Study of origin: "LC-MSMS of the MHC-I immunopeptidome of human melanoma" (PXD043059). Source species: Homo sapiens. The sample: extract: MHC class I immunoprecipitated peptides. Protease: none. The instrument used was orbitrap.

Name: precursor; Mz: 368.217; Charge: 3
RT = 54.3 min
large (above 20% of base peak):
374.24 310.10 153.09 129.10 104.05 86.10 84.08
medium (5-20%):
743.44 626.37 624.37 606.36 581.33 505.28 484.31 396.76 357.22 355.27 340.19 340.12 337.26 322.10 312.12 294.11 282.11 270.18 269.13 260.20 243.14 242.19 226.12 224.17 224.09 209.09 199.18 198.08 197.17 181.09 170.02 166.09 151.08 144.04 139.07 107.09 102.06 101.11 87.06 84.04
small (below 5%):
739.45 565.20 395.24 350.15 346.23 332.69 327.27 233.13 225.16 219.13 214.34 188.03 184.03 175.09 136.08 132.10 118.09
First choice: KLLENMNKL, 99%
Modifications: none | Theoretical neutral mass: 1101.6216 Da | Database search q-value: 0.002 | Source protein: Biogenesis of lysosome-related organelles complex 1 subunit 2 (BLOC1S2, Q6QNY1)
Explained peaks: imm(K-NH3) (84.08); imm(L/I) (86.10); imm(M) (104.05); y3 (374.24); imm(E) (102.06); b3 (355.27); y2 (260.20); imm(N) (87.06); b5-NH3 (581.33); b2 (242.19); b3-H2O (337.26); y3-NH3 (357.22); b4 (484.31); y4 (505.28); b2-H2O (224.17); a1 (101.11); y1 (132.10); b2-NH3 (225.16); a3 (327.27)